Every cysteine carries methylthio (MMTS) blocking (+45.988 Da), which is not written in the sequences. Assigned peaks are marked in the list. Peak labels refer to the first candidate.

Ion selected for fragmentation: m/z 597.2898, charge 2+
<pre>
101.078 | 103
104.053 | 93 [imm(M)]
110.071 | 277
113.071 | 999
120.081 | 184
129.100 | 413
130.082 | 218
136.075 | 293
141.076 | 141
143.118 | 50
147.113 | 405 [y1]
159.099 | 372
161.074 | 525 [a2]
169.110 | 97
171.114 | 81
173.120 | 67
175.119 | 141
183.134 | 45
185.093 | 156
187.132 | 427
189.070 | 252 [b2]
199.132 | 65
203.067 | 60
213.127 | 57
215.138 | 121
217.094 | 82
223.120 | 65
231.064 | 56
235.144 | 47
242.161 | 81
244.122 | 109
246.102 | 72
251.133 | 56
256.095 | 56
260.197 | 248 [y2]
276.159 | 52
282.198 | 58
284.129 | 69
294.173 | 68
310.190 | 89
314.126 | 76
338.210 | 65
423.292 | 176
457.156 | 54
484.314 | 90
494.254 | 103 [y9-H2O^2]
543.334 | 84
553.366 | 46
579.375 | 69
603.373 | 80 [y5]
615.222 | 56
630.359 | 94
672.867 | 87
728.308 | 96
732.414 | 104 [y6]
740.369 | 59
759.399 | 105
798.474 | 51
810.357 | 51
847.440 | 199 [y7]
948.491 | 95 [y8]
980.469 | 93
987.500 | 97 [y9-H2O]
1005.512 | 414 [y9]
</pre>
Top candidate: GMGTDEETILK
Probability correct: 99%
Could also be: nothing close
Modifications: none
Chemical formula: C49H84N12O20S
Share of listed intensity explained: 28%
Bond coverage: 7 of 10
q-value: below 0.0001
From protein: Annexin A5 (ANXA5, P17153)
Location: 30-40
Species: Gallus gallus
Residues the ladder does not order: G1-M2, E7-I9

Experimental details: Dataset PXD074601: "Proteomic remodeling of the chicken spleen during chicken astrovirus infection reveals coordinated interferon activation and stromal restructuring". Species: Gallus gallus. Experimental condition: strain: specific-pathogen-free White Leghorn; material: spleen; time: 4 days post-infection. The digest was prepared with trypsin. Run on Q Exactive.